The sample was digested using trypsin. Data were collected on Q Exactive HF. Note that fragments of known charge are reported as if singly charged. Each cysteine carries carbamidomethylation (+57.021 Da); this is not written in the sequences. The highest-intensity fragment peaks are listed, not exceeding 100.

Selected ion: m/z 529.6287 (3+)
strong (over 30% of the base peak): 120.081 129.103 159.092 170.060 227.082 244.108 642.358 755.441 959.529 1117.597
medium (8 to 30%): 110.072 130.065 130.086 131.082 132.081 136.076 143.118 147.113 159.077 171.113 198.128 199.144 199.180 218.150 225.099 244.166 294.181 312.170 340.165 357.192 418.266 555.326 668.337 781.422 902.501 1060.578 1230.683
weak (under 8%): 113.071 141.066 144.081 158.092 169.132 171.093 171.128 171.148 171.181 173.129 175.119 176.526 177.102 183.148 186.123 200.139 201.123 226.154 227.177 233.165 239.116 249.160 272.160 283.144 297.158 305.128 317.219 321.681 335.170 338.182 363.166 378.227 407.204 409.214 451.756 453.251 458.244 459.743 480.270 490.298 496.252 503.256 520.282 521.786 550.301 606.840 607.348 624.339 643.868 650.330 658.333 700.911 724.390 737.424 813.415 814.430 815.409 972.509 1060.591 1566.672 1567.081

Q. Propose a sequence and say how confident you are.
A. WGILGTGFISHTVAK
Reliability: 99%

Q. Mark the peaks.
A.
- 110.072: imm. H
- 120.081: imm. F
- 129.103: y1-H2O+
- 130.086: y1-NH3+
- 131.082: int(GT-CO)
- 141.066: int(GT-H2O)
- 143.118: int(GI-CO)
- 147.113: y1+
- 159.077: int(GT)
- 159.092: imm. W
- 171.113: int(GI)
- 199.180: int(IL-CO)
- 200.139: y2-H2O+
- 201.123: y2-NH3+
- 218.150: y2+
- 225.099: int(SH)
- 227.177: int(IL)
- 239.116: int(HT)
- 244.108: b2+
- 272.160: int(LGT)
- 317.219: y3+
- 321.681: y6++
- 338.182: int(ISH)
- 357.192: b3+
- 363.166: int(GTGF)
- 378.227: y7++
- 418.266: y4+
- 451.756: y8++
- 480.270: y9++
- 521.786: y10-H2O++
- 550.301: y11-H2O++
- 555.326: y5+
- 606.840: y12-H2O++
- 624.339: y6-H2O+
- 642.358: y6+
- 737.424: y7-H2O+
- 755.441: y7+
- 814.430: b8-H2O+
- 902.501: y8+
- 959.529: y9+
- 1060.578: y10+
- 1117.597: y11+
- 1230.683: y12+

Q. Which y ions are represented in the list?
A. y1, y2, y3, y4, y5, y6, y7, y8, y9, y10, y11 and y12.

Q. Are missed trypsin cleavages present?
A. The peptide contains none.

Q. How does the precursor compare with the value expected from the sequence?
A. Using the theoretical m/z of 529.6278, one obtains an error of +1.6 ppm.

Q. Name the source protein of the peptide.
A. D-xylose 1-dehydrogenase (NADP(+), D-xylono-1,5-lactone-forming) (BJF96_g3293, A0A2J8DMG6), residues 4 to 18; the same sequence is also encoded elsewhere (other genes: 1).